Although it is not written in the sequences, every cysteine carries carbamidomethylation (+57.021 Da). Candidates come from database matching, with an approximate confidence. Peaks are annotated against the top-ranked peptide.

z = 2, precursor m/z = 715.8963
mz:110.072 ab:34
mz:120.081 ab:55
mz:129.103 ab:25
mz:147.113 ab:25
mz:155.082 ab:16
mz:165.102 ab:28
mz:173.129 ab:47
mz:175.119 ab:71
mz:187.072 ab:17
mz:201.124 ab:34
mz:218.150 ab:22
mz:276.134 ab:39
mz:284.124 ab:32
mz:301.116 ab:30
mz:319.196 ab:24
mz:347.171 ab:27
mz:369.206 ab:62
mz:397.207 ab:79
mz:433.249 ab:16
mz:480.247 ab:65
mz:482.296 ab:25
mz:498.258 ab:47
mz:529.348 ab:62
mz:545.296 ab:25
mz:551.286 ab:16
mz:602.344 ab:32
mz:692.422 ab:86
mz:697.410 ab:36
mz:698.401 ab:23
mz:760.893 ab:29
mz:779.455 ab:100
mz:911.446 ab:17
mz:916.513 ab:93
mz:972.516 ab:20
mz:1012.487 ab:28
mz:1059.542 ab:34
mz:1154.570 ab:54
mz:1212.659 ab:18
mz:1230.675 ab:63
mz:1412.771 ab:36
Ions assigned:
  175.119 y1
  692.422 y6
  779.455 y7
  916.513 y8
  1230.675 y11
  201.124 b2
  1212.659 y11-H2O
  498.258 b5-NH3
  173.129 a2
  110.072 imm(H)
Rank 1: TVSNLHSPLHAVR
Certainty: 0.90
Modified residues: none; Formula: C62H103N21O18; Calculated mass: 1429.7790 Da; Precursor error: -0.7 ppm; Observed mass: 1429.778 Da; Stretches of unproven order: T1-V2, S3-L5, P8-V12

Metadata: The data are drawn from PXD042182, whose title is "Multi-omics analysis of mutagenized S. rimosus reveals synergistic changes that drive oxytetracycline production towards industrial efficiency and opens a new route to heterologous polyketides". The sample is from Streptomyces rimosus subsp. rimosus. Experimental condition: material: cells. Digestion protease: trypsin. Source instrument: Q Exactive HF. Fragment m/z values are singly charged equivalents where a charge could be assigned, and as recorded otherwise.